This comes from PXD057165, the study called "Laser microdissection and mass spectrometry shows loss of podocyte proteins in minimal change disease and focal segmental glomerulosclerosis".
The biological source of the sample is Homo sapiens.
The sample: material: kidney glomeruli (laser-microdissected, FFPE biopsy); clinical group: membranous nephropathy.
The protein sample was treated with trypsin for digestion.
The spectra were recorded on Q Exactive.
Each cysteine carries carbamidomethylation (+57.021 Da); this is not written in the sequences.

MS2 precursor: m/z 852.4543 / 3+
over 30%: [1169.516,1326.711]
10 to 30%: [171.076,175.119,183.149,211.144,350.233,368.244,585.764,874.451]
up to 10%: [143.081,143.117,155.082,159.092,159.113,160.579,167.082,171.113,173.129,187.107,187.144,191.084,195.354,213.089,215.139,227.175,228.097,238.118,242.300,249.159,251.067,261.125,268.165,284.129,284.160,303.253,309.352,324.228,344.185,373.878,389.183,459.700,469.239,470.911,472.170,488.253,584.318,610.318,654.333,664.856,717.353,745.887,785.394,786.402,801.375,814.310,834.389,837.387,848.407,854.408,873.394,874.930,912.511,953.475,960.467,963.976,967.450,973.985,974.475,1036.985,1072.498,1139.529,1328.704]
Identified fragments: {"159.113": "a_2", "175.119": "y_1", "187.107": "b_2", "268.165": "b_3-H2O", "284.160": "SVP internal", "324.228": "PLI internal", "584.318": "y_4", "874.451": "y_15++", "973.985": "y_17++", "1326.711": "b_13"}
Rank 1: VSVPLIAQGNSYPSETTVKYVFR - 0.90
Mods: none; Molecular formula: C117H183N29O35; Calculated monoisotopic mass: 2554.3431 Da; Mass error: -0.8 ppm; Share of listed intensity explained: 28%; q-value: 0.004; Taxon: Homo sapiens; Residues the ladder does not order: V1-S2, V3-I6, A7-Q8, G9-P13, S14-K19, Y20-F22